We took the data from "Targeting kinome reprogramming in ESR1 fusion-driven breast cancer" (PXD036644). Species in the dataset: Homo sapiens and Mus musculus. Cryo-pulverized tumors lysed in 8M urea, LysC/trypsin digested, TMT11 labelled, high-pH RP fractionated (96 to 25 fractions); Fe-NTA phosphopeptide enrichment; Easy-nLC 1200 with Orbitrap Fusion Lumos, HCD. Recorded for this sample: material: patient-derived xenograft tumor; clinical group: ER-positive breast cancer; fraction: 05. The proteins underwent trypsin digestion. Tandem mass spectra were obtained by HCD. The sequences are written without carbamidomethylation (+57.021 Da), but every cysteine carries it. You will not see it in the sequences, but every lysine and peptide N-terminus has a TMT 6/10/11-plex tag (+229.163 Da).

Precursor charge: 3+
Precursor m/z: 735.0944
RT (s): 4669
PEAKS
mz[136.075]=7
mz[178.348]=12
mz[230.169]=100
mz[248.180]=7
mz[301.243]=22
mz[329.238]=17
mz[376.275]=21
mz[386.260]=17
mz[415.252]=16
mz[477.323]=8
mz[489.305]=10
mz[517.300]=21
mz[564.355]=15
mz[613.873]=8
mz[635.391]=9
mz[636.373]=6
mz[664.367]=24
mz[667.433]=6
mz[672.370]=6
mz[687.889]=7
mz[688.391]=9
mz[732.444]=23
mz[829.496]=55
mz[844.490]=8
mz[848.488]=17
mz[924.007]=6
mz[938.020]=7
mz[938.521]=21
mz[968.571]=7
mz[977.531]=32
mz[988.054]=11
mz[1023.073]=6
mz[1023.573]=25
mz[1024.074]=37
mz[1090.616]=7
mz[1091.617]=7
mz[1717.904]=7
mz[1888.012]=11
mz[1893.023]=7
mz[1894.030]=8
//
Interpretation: VGMFALELQRPPASTK
Posterior probability: 0.99
Precursor error: +0.6 ppm
Matched intensity: 71%
Observed mass: 2202.261 Da
Stretches of unproven order: A5-L6, Q9-R10
Peak assignments:
  376.275 y1 +K
  477.323 y2 +T
  564.355 y3 +S
  635.391 y4 +A
  732.444 y5 +P
  829.496 y6 +P
  415.252 y6 2+
  613.873 y9 2+ +LQR
  938.020 y15 2+
  329.238 b1 +V
  386.260 b2 +G
  517.300 b3 +M
  664.367 b4 +F
  848.488 b6 +AL
  977.531 b7 +E
  1090.616 b8 +L
  687.889 b10 2+ +QR
  968.571 y7-NH3
  301.243 a1
  489.305 a3
  636.373 a4
  230.169 tag ion
  688.391 b10 2+ iso1
  1091.617 b8 iso1